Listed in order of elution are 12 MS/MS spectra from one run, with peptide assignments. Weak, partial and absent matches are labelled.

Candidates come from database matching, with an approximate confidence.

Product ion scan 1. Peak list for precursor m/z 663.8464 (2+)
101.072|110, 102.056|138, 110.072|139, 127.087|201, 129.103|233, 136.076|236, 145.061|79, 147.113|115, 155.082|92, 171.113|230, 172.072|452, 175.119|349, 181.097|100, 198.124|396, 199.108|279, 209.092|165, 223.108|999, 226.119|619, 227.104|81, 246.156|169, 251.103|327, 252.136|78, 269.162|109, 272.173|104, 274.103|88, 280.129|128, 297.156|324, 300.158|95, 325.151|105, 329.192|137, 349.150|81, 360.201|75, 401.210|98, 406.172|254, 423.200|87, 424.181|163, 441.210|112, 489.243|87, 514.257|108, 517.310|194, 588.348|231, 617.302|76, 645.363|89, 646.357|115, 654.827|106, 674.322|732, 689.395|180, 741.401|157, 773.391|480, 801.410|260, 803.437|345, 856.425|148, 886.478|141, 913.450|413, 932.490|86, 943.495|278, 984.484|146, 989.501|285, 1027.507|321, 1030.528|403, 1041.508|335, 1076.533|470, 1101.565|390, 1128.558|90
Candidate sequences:
- (+26)-QAASGLVGQENAR (fairly high, 85%)
- something unlisted (very low, 15%)
Mass error: +7.1 ppm; Protein: RuvB-like 1 (RUVBL1, Q9Y265); Location: 34-46; Order not shown by the fragments: none
Peaks accounted for: [(674.32, "y6"), (226.12, "b2"), (773.39, "y7"), (1030.53, "y10"), (198.12, "a2"), (1101.57, "y11"), (175.12, "y1"), (297.16, "b3"), (943.50, "y9"), (127.09, "a1"), (246.16, "y2"), (209.09, "b2-NH3"), (424.18, "b5-NH3"), (886.48, "y8"), (102.06, "Imm-E"), (280.13, "b3-NH3"), (441.21, "b5"), (101.07, "Imm-Q"), (269.16, "a3"), (155.08, "b1"), (489.24, "y4"), (423.20, "b5-H2O"), (617.30, "y5"), (360.20, "y3")]

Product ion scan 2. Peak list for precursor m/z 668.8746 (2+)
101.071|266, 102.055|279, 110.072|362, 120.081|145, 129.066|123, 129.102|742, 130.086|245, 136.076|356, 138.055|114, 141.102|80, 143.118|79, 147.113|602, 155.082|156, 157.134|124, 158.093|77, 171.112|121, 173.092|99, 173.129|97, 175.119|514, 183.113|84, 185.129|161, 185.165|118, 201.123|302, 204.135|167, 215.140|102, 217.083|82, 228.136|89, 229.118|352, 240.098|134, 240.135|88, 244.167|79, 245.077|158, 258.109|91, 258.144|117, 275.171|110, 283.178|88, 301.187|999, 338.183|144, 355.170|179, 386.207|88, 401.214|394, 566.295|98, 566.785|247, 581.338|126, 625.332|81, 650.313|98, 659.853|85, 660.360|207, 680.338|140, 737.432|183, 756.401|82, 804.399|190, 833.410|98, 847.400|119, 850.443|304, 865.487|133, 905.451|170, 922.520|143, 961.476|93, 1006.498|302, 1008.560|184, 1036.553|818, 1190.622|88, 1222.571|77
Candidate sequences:
- (+26)-RGDIIGVQGNPGK (low, 55%)
- something unlisted (low, 45%)
Peaks accounted for: [(301.19, "y3"), (1036.55, "b10"), (129.10, "y1-H2O"), (147.11, "y1"), (101.07, "Imm-Q"), (130.09, "y1-NH3"), (660.36, "precursor-NH3(2+)"), (1008.56, "a10"), (737.43, "b7"), (355.17, "b3"), (204.14, "y2"), (865.49, "b8"), (581.34, "b5"), (283.18, "y3-H2O"), (1190.62, "b12"), (756.40, "y8")]

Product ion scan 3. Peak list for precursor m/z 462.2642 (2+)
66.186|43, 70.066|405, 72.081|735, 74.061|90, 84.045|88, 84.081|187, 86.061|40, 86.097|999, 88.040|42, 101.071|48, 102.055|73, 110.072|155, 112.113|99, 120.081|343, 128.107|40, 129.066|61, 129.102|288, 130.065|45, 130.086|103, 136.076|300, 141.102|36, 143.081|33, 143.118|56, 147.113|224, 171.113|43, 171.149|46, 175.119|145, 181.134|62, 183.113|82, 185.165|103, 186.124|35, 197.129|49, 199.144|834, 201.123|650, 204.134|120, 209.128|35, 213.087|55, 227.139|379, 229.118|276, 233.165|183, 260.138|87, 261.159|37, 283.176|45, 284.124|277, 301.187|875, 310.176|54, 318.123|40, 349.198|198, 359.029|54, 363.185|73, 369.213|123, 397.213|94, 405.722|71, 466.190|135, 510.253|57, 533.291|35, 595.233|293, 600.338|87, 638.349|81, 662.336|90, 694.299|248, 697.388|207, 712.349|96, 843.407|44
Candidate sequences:
- (+26)-LSPDAIPGK (medium, 75%)
- something unlisted (very low, 25%)
Peaks accounted for: [(86.10, "Imm-L/I"), (301.19, "y3"), (199.14, "a2"), (70.07, "Imm-P"), (227.14, "b2"), (129.10, "y1-H2O"), (284.12, "internal PDA"), (147.11, "y1"), (697.39, "y7"), (349.20, "y7(2+)"), (84.08, "Imm-K-NH3"), (204.13, "y2"), (130.09, "y1-NH3"), (112.11, "a1"), (600.34, "y6"), (510.25, "b5"), (213.09, "internal PD"), (283.18, "y3-H2O"), (88.04, "Imm-D"), (186.12, "y2-H2O"), (209.13, "b2-H2O")]

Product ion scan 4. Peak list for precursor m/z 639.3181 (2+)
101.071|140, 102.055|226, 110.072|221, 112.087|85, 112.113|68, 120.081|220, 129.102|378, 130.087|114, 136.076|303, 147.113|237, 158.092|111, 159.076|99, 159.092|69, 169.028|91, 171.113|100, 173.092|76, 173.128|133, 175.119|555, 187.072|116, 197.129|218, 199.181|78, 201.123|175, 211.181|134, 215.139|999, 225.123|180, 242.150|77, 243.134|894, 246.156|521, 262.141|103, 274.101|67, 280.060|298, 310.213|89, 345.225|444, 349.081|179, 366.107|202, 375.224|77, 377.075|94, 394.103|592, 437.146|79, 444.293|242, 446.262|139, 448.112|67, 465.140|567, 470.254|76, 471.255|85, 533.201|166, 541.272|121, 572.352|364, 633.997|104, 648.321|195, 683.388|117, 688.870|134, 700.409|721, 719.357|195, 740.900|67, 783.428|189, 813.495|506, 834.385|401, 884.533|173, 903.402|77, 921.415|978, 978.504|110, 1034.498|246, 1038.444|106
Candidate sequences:
- C(triox)QNALQQVVAR (fairly high, 85%)
- something unlisted (very low, 15%)
Mass error: +1.8 ppm; Protein: Glutamine--fructose-6-phosphate aminotransferase [isomerizing] 1 (GFPT1, Q06210); Location: 620-630; Order not shown by the fragments: C1-Q2
Peaks accounted for: [(700.41, "y6"), (394.10, "b3"), (465.14, "b4"), (175.12, "y1"), (246.16, "y2"), (813.50, "y7"), (345.23, "y3"), (572.35, "y5"), (280.06, "b2"), (444.29, "y4"), (366.11, "a3"), (884.53, "y8"), (101.07, "Imm-Q"), (683.39, "y6-NH3"), (158.09, "y1-NH3"), (377.08, "b3-NH3"), (112.09, "Imm-R-NH3"), (437.15, "a4"), (448.11, "b4-NH3")]

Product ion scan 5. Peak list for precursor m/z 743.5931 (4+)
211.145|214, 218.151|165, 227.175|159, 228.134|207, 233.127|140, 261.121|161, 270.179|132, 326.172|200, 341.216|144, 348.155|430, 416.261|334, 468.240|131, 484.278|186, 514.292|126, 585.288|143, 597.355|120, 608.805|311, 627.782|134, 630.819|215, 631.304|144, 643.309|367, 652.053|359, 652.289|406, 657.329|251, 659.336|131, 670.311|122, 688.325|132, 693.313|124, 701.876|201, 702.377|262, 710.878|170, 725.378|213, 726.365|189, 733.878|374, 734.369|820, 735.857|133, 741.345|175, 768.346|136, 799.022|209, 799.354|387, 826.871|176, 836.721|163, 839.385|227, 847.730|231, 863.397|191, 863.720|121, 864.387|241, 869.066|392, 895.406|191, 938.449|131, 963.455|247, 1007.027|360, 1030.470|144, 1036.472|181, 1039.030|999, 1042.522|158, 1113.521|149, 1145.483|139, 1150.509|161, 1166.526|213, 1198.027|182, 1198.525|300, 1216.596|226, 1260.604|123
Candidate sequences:
- TTYPIDETM(ox)IHNGPPHNSNFGYSYAK with an M+1 precursor (fairly high, 90%)
Protein: GDP-L-fucose synthase (GFUS, Q13630); Location: 122-147; Order not shown by the fragments: T1-Y3, D6-I10, N12-G13, P14-H16, S18-F20, S23-Y24, A25-K26
Peaks accounted for: [(348.16, "b3-H2O"), (869.07, "y23(3+)"), (799.35, "y21(3+)+i"), (652.05, "y23(4+)"), (1198.53, "y21(2+)+i"), (799.02, "y21(3+)"), (326.17, "internal PID"), (895.41, "y16(2+)"), (1198.03, "y21(2+)"), (1036.47, "y9"), (826.87, "y15(2+)"), (741.35, "y13(2+)"), (218.15, "y2"), (836.72, "y22(3+)"), (1150.51, "y10"), (631.30, "y5"), (688.33, "y6"), (468.24, "y4"), (670.31, "y6-H2O")]

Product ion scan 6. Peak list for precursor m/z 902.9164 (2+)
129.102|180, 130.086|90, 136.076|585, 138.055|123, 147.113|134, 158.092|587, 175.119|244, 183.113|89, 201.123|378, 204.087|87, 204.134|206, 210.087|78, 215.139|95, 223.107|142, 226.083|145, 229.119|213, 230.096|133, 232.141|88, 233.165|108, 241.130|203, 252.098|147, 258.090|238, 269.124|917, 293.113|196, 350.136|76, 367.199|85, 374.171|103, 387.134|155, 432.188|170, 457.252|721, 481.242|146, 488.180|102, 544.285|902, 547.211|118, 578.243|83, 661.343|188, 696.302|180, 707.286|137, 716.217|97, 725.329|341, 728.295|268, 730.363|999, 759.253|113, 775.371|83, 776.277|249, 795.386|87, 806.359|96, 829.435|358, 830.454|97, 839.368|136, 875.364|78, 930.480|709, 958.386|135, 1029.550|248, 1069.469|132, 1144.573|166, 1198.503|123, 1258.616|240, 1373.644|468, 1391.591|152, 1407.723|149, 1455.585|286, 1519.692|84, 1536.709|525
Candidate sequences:
- (+26)-NQYDNDVTVWSPQGR (medium, 80%)
- something unlisted (very low, 20%)
Peaks accounted for: [(730.36, "y6"), (269.12, "b2"), (544.29, "y5"), (457.25, "y4"), (930.48, "y8"), (158.09, "y1-NH3"), (136.08, "Imm-Y"), (1536.71, "y13"), (1373.64, "y12"), (201.12, "internal VT"), (829.44, "y7"), (1029.55, "y9"), (175.12, "y1"), (1258.62, "y11"), (241.13, "a2"), (432.19, "b3"), (1144.57, "y10"), (252.10, "b2-NH3"), (958.39, "b8-H2O"), (547.21, "b4"), (759.25, "b6-NH3"), (183.11, "internal VT-H2O"), (232.14, "y2"), (1519.69, "y13-NH3")]

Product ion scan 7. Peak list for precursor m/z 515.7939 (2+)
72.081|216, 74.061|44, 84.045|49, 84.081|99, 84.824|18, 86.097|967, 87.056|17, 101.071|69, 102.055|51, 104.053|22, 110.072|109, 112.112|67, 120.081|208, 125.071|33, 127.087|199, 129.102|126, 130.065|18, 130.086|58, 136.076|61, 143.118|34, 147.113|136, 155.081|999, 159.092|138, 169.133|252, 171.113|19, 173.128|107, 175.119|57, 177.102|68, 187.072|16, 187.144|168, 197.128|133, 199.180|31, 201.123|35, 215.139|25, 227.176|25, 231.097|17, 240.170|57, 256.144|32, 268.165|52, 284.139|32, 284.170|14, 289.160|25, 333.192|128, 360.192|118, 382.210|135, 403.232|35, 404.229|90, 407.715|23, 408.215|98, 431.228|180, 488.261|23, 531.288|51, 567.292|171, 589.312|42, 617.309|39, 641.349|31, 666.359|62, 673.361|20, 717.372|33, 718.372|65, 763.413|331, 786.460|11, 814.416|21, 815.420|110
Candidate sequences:
- (+26)-AGIPVYAWK (fairly high, 85%)
- something unlisted (very low, 15%)
Mass error: +8.2 ppm; Protein: Adenosylhomocysteinase (AHCY, P23526); Location: 95-103; Order not shown by the fragments: A1-G2
Peaks accounted for: [(155.08, "b2"), (86.10, "Imm-L/I"), (763.41, "y6"), (169.13, "internal PV-CO"), (72.08, "Imm-V"), (127.09, "a2"), (431.23, "internal PVYA"), (567.29, "y4"), (159.09, "Imm-W"), (147.11, "y1"), (382.21, "y6(2+)"), (197.13, "internal PV"), (333.19, "y2"), (129.10, "y1-H2O"), (360.19, "internal PVY"), (84.08, "Imm-K-NH3"), (404.23, "y3"), (666.36, "y5"), (136.08, "Imm-Y"), (130.09, "y1-NH3"), (240.17, "a3"), (268.17, "b3"), (617.31, "internal PVYAW"), (143.12, "internal GI-CO"), (171.11, "internal GI")]

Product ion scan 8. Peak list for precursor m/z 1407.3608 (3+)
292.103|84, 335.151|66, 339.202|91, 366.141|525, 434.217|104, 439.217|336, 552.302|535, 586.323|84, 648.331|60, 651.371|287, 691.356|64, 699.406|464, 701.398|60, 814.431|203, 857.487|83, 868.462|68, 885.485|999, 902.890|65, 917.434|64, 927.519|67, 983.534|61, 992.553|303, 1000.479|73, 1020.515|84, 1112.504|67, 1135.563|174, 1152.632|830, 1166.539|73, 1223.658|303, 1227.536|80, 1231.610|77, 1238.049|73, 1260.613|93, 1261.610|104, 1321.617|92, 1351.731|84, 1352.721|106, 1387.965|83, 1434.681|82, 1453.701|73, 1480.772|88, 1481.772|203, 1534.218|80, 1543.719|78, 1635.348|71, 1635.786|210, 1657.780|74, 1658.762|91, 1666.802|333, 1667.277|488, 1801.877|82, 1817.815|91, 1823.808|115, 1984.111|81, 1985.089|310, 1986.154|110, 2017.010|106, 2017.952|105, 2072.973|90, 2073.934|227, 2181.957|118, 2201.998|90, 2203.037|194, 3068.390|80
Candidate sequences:
- KETVQLWPGPSGYSSLATLEGSM(ox)DGEEQAPQLYVLYEK with an M+3 precursor (fairly high, 85%)
- KETVQLWPGPSGYSSLATLEGSM(ox)DGEEQ(deam)APQLYVLYEK with an M+2 precursor (very low, 5%)
The extra dalton could be deamidation or an isotope peak.
Protein: Sialidase-1 (NEU1, Q99519); Location: 358-395; Order not shown by the fragments: K1-Q5, P8-S11, G12-L19, G21-E26, Q28-A29, P30-Q31, Y36-K38
Peaks accounted for under the best match: [(885.49, "b7"), (1152.63, "y9"), (552.30, "y4"), (699.41, "b6"), (439.22, "y3"), (1223.66, "b11"), (651.37, "y5"), (1481.77, "y12+i"), (814.43, "y6"), (339.20, "internal PQL"), (2202.00, "y19"), (2072.97, "y18"), (1480.77, "y12"), (1351.73, "y11"), (586.32, "b5"), (857.49, "a7"), (1657.78, "y31-H2O(2+)"), (868.46, "b7-NH3"), (927.52, "y7")]

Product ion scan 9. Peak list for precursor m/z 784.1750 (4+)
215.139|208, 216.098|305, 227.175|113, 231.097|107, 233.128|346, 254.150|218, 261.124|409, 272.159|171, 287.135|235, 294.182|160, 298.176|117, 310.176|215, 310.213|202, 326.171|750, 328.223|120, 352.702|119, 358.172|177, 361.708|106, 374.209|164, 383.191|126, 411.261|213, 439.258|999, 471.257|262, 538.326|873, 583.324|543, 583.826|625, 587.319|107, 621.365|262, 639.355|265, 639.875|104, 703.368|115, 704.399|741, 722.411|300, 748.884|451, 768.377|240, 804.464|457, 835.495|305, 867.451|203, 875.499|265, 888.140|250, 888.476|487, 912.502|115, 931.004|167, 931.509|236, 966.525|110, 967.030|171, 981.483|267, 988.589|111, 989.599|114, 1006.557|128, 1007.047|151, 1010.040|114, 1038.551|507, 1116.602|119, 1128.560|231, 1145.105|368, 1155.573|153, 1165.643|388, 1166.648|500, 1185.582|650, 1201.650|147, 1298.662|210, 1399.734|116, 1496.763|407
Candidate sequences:
- AISQAPYLGGVGSAGTALLHIYDKVM(ox)TVQR with an M+1 precursor (fairly high, 90%)
Protein: von Willebrand factor A domain-containing protein 2 (VWA2, Q5GFL6); Location: 597-626; Order not shown by the fragments: A1-S3, Q4-A5, P6-Y7, G10-V11, G15-L19, H20-R30
Peaks accounted for: [(1038.55, "y19(2+)"), (888.48, "y25(3+)+i"), (1145.11, "y22(2+)"), (216.10, "internal GSA"), (471.26, "b5"), (888.14, "y25(3+)"), (931.51, "y16(2+)+i"), (287.14, "internal SQA"), (254.15, "b3-H2O"), (272.16, "b3"), (967.03, "y17(2+)+i"), (931.00, "y16(2+)"), (374.21, "internal PYL"), (1201.65, "y23(2+)"), (1006.56, "y19-CH4SO(2+)"), (383.19, "b4-NH3"), (1116.60, "y21(2+)"), (703.37, "y11(2+)"), (1010.04, "y18(2+)"), (966.53, "y17(2+)"), (587.32, "internal PYLGGV")]

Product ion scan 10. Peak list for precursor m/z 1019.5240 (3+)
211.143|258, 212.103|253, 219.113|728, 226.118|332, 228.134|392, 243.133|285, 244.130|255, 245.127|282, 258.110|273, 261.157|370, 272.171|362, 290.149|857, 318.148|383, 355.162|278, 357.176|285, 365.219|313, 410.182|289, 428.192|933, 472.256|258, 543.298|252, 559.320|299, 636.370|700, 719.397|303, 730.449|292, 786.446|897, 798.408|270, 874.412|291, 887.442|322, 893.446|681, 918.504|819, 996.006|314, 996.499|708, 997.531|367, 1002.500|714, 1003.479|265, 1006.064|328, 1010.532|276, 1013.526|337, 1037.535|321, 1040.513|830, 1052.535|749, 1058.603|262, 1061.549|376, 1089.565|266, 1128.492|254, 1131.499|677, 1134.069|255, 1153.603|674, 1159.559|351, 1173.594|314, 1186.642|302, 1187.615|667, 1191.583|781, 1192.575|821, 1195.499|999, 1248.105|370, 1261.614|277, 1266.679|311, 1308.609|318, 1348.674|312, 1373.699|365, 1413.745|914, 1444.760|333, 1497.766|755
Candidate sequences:
- AFAASLLDYIGSQAQYLHTFM(ox)AITHAAK with an M+1 precursor (fairly high, 90%)
Protein: DnaJ homolog subfamily C member 13 (DNAJC13, O75165); Location: 1709-1736; Order not shown by the fragments: A1-F2, A4-L6, G11-K28
Peaks accounted for: [(290.15, "b3"), (1191.58, "y21(2+)"), (1052.54, "y19(2+)"), (219.11, "b2"), (1248.11, "y22(2+)"), (996.01, "y18(2+)"), (1134.07, "y20(2+)"), (543.30, "b6-H2O")]

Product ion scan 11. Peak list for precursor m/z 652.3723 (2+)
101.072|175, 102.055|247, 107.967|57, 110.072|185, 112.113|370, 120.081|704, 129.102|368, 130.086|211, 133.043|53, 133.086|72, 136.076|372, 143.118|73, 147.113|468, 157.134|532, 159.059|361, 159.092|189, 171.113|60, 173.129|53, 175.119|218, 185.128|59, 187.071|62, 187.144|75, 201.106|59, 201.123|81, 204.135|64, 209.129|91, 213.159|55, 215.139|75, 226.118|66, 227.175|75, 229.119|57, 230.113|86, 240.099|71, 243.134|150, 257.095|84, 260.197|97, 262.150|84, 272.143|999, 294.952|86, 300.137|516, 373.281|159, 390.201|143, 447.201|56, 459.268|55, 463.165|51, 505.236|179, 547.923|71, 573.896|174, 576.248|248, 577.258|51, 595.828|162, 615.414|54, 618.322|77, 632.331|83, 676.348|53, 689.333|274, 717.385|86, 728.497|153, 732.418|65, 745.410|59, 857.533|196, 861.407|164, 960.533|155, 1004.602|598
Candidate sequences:
- (+26)-IC(cam)FELLELLK (fairly high, 90%)
Mass error: +3.3 ppm; Protein: Splicing factor 3B subunit 1 (SF3B1, O75533); Location: 1058-1067; Order not shown by the fragments: I1-C2, L6-E7
Peaks accounted for: [(272.14, "a2"), (120.08, "Imm-F"), (1004.60, "y8"), (300.14, "b2"), (147.11, "y1"), (112.11, "a1"), (129.10, "y1-H2O"), (689.33, "b5"), (576.25, "b4"), (102.06, "Imm-E"), (130.09, "y1-NH3"), (857.53, "y7"), (373.28, "y3"), (728.50, "y6"), (243.13, "internal EL"), (390.20, "internal FEL"), (260.20, "y2"), (227.18, "internal LL"), (215.14, "internal EL-CO"), (447.20, "b3"), (615.41, "y5"), (133.04, "Imm-C(cam)")]

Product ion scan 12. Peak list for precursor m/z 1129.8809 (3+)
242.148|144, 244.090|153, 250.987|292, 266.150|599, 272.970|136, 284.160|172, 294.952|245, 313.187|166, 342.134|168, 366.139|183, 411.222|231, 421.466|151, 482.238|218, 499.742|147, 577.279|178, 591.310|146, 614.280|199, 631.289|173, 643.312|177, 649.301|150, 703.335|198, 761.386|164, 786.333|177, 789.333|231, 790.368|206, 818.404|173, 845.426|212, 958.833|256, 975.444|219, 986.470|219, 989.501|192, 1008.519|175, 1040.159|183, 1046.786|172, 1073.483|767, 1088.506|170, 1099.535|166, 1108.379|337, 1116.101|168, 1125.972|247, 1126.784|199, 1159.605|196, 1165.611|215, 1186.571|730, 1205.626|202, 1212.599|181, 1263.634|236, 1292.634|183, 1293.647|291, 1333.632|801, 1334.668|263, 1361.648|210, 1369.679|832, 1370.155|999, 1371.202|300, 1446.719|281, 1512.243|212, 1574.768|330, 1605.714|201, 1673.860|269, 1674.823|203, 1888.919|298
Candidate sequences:
- FSMPSVPDFETLFSQVQLFISTC(cam)NGEHIR with an M+1 precursor (fairly high, 90%)
Protein: COP9 signalosome complex subunit 3 (COPS3, Q9UNS2); Location: 66-94; Order not shown by the fragments: F1-V6, P7-D8, F9-F13, S14-Q15, S21-R29
Peaks accounted for: [(1369.68, "y23(2+)"), (1333.63, "y11"), (1073.48, "y9"), (1186.57, "y10"), (266.15, "internal PSV-H2O"), (1574.77, "y13"), (1888.92, "y16"), (1446.72, "y12"), (1673.86, "y14"), (1263.63, "y21(2+)"), (703.34, "internal PDFETL"), (643.31, "internal PSVPDF"), (631.29, "b6-H2O"), (284.16, "internal PSV"), (649.30, "b6")]

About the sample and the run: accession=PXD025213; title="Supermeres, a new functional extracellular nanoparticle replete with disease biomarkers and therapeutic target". The biological source of the sample is Homo sapiens. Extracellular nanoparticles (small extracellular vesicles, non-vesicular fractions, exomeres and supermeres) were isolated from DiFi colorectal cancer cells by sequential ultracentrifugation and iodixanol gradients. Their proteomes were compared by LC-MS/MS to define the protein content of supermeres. Proteins were digested with trypsin. The instrument in this experiment was Q Exactive Plus; ions were fragmented by HCD.